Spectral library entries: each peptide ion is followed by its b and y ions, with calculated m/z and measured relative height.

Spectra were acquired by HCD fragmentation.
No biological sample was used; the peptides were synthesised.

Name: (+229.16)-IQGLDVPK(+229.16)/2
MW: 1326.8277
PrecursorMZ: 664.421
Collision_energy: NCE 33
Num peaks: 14
343.254 490 b1
376.276 180 y1
471.313 270 b2
473.328 999 y2
528.334 100 b3
572.397 669 y3
641.418 150 b4
687.424 170 y4
756.445 879 b5
800.508 50 y5
855.514 380 b6
857.529 180 y6
952.567 10 b7
985.588 160 y7

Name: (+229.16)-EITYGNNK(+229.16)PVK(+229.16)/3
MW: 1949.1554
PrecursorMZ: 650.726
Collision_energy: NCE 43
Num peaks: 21
359.213 899 b1
376.276 619 y1
465.331 90 y4^2
472.297 410 b2
475.344 90 y2
522.352 50 y5^2
572.397 999 y3
573.345 180 b3
579.374 20 y6^2
607.885 70 y7^2
689.416 70 y8^2
689.890 150 b8^2
736.408 110 b4
739.940 70 y9^2
787.951 30 b10^2
793.429 90 b5
796.482 60 y10^2
907.472 140 b6
929.655 20 y4
1021.515 120 b7
1214.762 30 y7

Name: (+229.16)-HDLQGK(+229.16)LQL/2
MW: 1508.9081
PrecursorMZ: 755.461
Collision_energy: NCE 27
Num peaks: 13
260.160 60 y2
367.229 460 b1
482.256 909 b2
569.343 320 b6^2
595.340 220 b3
625.885 529 b7^2
689.914 999 b8^2
723.399 300 b4
730.502 60 y4
787.524 260 y5
915.582 170 y6
1028.667 390 y7
1143.693 250 y8

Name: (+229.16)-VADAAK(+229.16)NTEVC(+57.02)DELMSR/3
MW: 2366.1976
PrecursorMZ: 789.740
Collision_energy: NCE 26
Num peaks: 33
175.119 632 y1
262.151 122 y2
329.239 560 b1
393.191 71 y3
400.276 581 b2
506.276 326 y4
507.821 245 b6^2
515.303 999 b3
564.843 184 b7^2
586.340 204 b4
615.366 214 b8^2
635.318 958 y5
657.377 173 b5
679.888 714 b9^2
729.422 449 b10^2
750.345 92 y6
809.437 122 b11^2
855.921 133 y12^2
866.951 836 b12^2
891.440 153 y13^2
910.376 163 y7
926.958 734 y14^2
931.472 642 b13^2
984.472 184 y15^2
988.014 245 b14^2
1009.444 326 y8
1019.990 469 y16^2
1053.534 102 b15^2
1097.050 306 b16^2
1138.487 133 y9
1239.534 153 y10
1353.577 184 y11
1358.768 92 b9

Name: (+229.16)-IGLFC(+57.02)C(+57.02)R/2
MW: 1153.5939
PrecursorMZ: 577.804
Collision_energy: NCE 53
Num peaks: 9
175.119 390 y1
335.150 140 y2
343.254 340 b1
400.276 999 b2
495.180 40 y3
513.360 589 b3
642.249 40 y4
660.428 70 b4
812.354 50 y6

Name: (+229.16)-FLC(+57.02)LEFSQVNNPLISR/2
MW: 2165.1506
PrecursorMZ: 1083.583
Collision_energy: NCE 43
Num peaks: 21
175.119 320 y1
262.151 140 y2
375.235 60 y3
377.239 999 b1
488.319 20 y4
490.323 410 b2
585.372 290 y5
650.353 470 b3
699.415 70 y6
763.437 180 b4
813.458 60 y7
892.480 370 b5
912.526 40 y8
1039.548 80 b6
1040.585 80 y9
1126.580 50 b7
1127.617 100 y10
1254.639 20 b8
1274.685 60 y11
1403.728 40 y12
1516.812 20 y13

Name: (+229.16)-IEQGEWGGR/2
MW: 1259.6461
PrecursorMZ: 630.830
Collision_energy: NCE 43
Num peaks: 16
175.119 999 y1
232.140 180 y2
289.162 290 y3
343.254 739 b1
395.186 20 y7^2
472.297 559 b2
475.241 769 y4
600.355 230 b3
604.284 50 y5
657.377 310 b4
661.305 130 y6
786.419 450 b5
789.364 210 y7
918.406 190 y8
972.499 40 b6
1029.520 30 b7

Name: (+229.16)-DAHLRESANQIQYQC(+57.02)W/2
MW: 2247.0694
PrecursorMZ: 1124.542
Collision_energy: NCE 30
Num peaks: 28
205.097 120 y1
345.197 430 b1
365.128 460 y2
416.234 110 b2
493.186 110 y3
553.293 130 b3
612.320 60 b9^2
656.250 70 y4
666.377 70 b4
676.349 370 b10^2
732.891 330 b11^2
784.308 80 y5
796.921 999 b12^2
822.478 50 b5
878.452 519 b13^2
942.482 829 b14^2
951.521 100 b6
952.447 40 y15^2
1022.497 330 b15^2
1038.553 40 b7
1109.590 90 b8
1223.633 80 b9
1351.692 120 b10
1464.776 200 b11
1592.834 160 b12
1755.898 80 b13
1883.956 30 b14
1903.887 50 y15

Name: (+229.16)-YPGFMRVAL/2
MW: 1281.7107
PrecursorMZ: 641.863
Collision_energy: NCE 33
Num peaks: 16
132.102 40 y1
203.139 90 y2
302.207 10 y3
393.234 999 b1
445.749 40 y8^2
458.309 20 y4
490.286 20 b2
491.263 270 b6^2
540.797 50 b7^2
547.308 50 b3
576.315 110 b8^2
694.376 170 b4
736.417 10 y6
793.439 30 y7
825.417 40 b5
890.492 659 y8

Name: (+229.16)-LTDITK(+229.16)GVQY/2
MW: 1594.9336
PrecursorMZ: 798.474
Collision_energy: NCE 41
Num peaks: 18
182.081 10 y1
310.140 10 y2
343.254 280 b1
444.302 110 b2
559.329 999 b3
565.863 90 b6^2
594.374 190 b7^2
643.908 70 b8^2
672.413 200 b4
707.937 40 b9^2
773.461 120 b5
823.488 80 y5
924.535 70 y6
1037.619 50 y7
1130.719 50 b6
1152.646 20 y8
1187.740 10 b7
1253.694 30 y9

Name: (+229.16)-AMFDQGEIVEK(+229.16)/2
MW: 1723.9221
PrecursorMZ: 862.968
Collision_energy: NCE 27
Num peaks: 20
301.207 410 b1
376.276 579 y1
432.248 360 b2
505.318 410 y2
579.316 240 b3
604.387 310 y3
694.343 999 b4
717.471 280 y4
822.402 200 b5
846.513 60 y5
879.423 90 b6
903.535 230 y6
1008.466 200 b7
1031.593 589 y7
1121.550 180 b8
1146.620 180 y8
1220.618 190 b9
1293.689 180 y9
1349.661 210 b10
1424.729 120 y10